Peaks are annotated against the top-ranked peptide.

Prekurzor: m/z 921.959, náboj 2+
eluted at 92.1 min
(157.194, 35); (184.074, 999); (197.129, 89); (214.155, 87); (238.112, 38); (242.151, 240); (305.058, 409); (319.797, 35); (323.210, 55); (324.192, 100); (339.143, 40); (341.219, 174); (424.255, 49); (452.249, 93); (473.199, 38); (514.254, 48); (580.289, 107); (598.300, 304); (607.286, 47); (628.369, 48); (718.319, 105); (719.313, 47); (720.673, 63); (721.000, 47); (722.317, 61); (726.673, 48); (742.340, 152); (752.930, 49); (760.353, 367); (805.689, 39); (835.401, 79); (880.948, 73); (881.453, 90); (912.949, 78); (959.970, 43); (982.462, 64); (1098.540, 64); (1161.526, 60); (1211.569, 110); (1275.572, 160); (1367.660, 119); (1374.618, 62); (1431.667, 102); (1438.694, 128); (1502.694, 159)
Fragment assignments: y9 = 1161.526, y10 +N = 1275.572, y12 +GV = 1431.667, y13 +A = 1502.694, b2 +QL = 242.151, b3 +V = 341.219, b3-H2O = 323.210, b3-NH3 = 324.192, b5-NH3 = 452.249, a2 = 214.155, prec-H2O 2+ = 912.949
Match: QLVAGVNYFLDVEM(diox)GR
Chance of being right: 0.35
Neutral mass: 1841.903 Da

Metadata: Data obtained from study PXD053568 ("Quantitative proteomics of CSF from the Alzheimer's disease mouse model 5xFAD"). Taxon: Mus musculus. 5 µL CSF digested with LysC/trypsin in ammonium bicarbonate with deoxycholate, reduced and alkylated, STAGE-tip C18 desalting; EASY-nLC 1000, 120 min gradient, Q Exactive HF, DDA and DIA; label-free quantification. The sample: material: cerebrospinal fluid. The digesting enzyme was trypsin. Fragment spectra were generated by HCD and measured on Q Exactive HF.